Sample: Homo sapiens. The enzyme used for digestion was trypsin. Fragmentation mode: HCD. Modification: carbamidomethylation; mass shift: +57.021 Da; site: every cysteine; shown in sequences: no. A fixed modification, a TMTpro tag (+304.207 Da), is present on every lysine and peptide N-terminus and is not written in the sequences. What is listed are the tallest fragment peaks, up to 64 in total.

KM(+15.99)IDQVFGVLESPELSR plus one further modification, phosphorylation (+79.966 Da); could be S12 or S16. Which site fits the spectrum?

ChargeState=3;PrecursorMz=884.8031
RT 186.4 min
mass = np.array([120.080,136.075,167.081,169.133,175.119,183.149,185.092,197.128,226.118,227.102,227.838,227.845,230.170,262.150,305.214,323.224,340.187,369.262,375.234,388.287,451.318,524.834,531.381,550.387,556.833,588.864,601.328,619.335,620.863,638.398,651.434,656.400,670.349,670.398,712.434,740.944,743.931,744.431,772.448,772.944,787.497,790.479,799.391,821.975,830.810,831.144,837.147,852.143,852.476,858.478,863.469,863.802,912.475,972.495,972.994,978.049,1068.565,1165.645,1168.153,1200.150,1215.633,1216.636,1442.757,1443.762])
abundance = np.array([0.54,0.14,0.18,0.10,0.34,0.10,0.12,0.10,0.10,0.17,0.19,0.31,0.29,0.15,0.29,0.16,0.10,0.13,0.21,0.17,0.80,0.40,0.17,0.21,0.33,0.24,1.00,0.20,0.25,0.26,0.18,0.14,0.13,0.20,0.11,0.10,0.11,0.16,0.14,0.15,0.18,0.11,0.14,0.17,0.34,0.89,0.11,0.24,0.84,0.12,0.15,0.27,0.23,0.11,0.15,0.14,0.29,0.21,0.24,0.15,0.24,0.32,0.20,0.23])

The position is S12, as in KM(+15.99)IDQVFGVLES(+79.97)PELSR. y2 at 262.150, y3 at 375.234 and y5 at 601.328 can be explained by S12 but not by S16.

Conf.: near certain
Labelled peaks: y1 175.119, y2 262.150, y3 375.234, y5 601.328, b1^2 369.262, b4^2 556.833, b5^2 620.863, b6^2 670.398, b7^2 743.931, b8^2 772.448, b9^2 821.975, y6-H3PO4 670.349, y7-H3PO4 799.391, y8-H3PO4 912.475, y10-H3PO4 1068.565, y11-H3PO4 1215.633, y13-H3PO4 1442.757, parent-H3PO4^3 852.143, parent-CH4SO^3 863.469, PEL internal 340.187, imm. F 120.080, tag ion 305.214, b7^2 13C 744.431, b8^2 13C 772.944, parent-CH4SO^3 13C 863.802, y11-H3PO4 13C 1216.636, y13-H3PO4 13C 1443.762